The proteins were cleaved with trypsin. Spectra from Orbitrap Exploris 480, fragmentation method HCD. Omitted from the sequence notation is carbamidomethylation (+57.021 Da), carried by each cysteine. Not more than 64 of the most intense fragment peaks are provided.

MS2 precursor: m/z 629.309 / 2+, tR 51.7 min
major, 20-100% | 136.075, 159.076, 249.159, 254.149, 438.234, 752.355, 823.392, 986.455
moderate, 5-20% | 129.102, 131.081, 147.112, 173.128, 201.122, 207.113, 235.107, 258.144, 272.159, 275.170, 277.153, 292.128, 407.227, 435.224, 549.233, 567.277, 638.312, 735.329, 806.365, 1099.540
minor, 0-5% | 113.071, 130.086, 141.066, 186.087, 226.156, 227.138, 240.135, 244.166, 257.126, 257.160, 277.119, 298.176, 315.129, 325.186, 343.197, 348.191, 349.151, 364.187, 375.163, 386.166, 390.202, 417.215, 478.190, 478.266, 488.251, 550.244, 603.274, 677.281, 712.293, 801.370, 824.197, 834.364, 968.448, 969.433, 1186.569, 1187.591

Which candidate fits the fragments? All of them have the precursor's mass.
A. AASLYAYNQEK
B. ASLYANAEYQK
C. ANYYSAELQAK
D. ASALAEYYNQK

The peptide is ASLYANAEYQK (B). Matched b and y ions by option: 4 for A, 13 for B, 4 for C and 6 for D.

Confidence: high
Assignments:
| m/z | ion |
|---|---|
| 147.112 | y1 |
| 275.170 | y2 |
| 438.234 | y3 |
| 567.277 | y4 |
| 638.312 | y5 |
| 752.355 | y6 |
| 823.392 | y7 |
| 986.455 | y8 |
| 1099.540 | y9 |
| 1186.569 | y10 |
| 159.076 | b2 |
| 272.159 | b3 |
| 435.224 | b4 |
| 129.102 | y1-18 |
| 130.086 | y1-17 |
| 257.160 | y2-18 |
| 258.144 | y2-17 |
| 550.244 | y4-17 |
| 735.329 | y6-17 |
| 806.365 | y7-17 |
| 968.448 | y8-18 |
| 969.433 | y8-17 |
| 141.066 | b2-18 |
| 254.149 | b3-18 |
| 417.215 | b4-18 |
| 488.251 | b5-18 |
| 603.274 | b6-17 |
| 131.081 | a2 |
| 244.166 | a3 |
| 407.227 | a4 |
| 173.128 | int. SL-28 |
| 186.087 | int. AN |
| 201.122 | int. SL |
| 207.113 | int. YA-28 |
| 235.107 | int. YA |
| 249.159 | int. LY-28 |
| 257.126 | int. ANA |
| 277.153 | int. LY |
| 292.128 | int. YQ |
| 315.129 | int. NAE |
| 348.191 | int. LYA |
| 349.151 | int. YAN |
| 364.187 | int. SLY |
| 386.166 | int. ANAE |
| 478.190 | int. NAEY |
| 136.075 | imm Y |